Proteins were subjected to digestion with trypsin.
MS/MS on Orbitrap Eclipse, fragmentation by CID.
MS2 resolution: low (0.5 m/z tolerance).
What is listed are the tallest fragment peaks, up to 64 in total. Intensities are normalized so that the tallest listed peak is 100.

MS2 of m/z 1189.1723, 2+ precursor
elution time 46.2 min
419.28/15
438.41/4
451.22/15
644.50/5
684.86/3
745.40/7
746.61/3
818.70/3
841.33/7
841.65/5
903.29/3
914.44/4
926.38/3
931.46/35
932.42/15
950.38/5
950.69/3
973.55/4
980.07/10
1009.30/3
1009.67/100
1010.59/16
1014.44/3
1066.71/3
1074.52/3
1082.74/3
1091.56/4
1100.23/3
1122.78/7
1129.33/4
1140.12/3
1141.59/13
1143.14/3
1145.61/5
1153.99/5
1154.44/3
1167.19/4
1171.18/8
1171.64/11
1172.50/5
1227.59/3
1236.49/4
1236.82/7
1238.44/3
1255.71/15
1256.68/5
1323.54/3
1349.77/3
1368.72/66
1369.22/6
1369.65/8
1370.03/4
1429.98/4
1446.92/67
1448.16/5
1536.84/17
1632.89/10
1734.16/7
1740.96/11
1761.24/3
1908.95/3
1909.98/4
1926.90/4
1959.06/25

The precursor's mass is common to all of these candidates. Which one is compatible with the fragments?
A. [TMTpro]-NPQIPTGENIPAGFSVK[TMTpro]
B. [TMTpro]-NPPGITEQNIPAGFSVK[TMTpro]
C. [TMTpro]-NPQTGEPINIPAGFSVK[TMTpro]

Answer C: [TMTpro]-NPQTGEPINIPAGFSVK[TMTpro].

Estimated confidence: confident
Explained peaks:
| m/z | ion |
|---|---|
| 419.28 | b1 |
| 451.22 | y1 |
| 644.50 | b3 |
| 745.40 | b4 |
| 841.65 | y5 |
| 914.44 | b6-NH3 |
| 931.46 | b6 |
| 932.42 | b6 M+1 |
| 980.07 | y16++ |
| 1009.67 | y7 |
| 1122.78 | y8 |
| 1141.59 | b8 |
| 1227.59 | a9 |
| 1236.82 | y9 |
| 1255.71 | b9 |
| 1256.68 | b9 M+1 |
| 1349.77 | y10 |
| 1368.72 | b10 |
| 1446.92 | y11 |
| 1536.84 | b12 |
| 1632.89 | y13 |
| 1740.96 | b14 |
| 1908.95 | b16-H2O |
| 1926.90 | b16 |
| 1959.06 | y16 |